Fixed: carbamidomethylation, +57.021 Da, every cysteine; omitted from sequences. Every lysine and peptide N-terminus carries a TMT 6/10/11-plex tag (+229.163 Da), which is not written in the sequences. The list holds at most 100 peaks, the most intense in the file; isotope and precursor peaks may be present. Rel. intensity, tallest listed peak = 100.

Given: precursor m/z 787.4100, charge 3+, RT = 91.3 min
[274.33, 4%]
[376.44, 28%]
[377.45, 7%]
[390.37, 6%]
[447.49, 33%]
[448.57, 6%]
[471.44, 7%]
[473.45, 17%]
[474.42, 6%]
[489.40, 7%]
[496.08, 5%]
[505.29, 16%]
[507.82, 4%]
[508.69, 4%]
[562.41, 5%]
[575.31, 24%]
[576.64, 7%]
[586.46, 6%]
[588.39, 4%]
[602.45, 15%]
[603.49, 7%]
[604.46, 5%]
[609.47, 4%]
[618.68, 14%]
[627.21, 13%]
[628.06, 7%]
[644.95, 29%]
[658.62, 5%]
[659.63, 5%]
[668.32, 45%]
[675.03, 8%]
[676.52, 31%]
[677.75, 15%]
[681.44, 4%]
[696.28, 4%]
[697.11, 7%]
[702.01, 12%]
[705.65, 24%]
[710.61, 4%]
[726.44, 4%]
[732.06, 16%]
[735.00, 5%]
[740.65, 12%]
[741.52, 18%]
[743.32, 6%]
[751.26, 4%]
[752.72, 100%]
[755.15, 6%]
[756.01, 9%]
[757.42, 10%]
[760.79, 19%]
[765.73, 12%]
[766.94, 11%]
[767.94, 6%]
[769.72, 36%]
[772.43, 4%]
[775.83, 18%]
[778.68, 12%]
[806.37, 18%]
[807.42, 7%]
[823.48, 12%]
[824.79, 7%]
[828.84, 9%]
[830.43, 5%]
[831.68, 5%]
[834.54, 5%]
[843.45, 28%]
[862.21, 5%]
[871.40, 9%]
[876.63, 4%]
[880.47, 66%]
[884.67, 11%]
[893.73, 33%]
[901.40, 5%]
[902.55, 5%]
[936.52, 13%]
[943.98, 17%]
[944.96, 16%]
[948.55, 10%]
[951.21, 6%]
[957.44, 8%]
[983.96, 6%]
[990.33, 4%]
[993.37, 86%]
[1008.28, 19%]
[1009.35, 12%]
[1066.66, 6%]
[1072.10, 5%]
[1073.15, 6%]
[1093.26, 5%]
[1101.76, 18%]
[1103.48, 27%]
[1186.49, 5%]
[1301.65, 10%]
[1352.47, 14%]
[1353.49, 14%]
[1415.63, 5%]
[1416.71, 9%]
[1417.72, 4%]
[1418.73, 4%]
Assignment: AAVN(deam)GYSGSDTVGAGFTQAK
Confidence: 90%
PTMs: deamidation on N4; Calculated mass: 2359.2061 Da; Precursor mass error: +0.9 ppm; Intensity explained: 37%; Backbone bonds with an ion: 11 of 19; Source protein: Heat shock 70 kDa protein 12A (HSPA12A, O43301); Measured neutral mass: 2359.208 Da; Residues whose order the peaks leave open: A1-V3, G5-Y6, S7-T11, V12-G13
Annotated peaks:
y1 +K 376.44
y2 +A 447.49
y3 +Q 575.31
y4 +T 676.52
y5 +F 823.48
y6 +G 880.47
b3 +AAV 471.44
b4 +N(deam) 586.46
b6 +GY 806.37
b11^2+ 627.21
b13^2+ +VG 705.65
b15^2+ +AG 769.72
b17^2+ +FT 893.73
b18^2+ +Q 957.44
b19^2+ +A 993.37
y17-H2O^2+ 936.52
b14-H2O^2+ 732.06
b17-H2O^2+ 884.67
b18-H2O^2+ 948.55
y1 13C 377.45
y2 13C 448.57
b6 13C 807.42

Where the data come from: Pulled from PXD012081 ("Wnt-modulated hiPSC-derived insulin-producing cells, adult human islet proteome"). Organism of origin: Homo sapiens. Proteins were proteolysed with trypsin. The spectra come from Orbitrap Fusion, and fragmentation was by CID. Expect fragment mass errors of up to 0.5 m/z.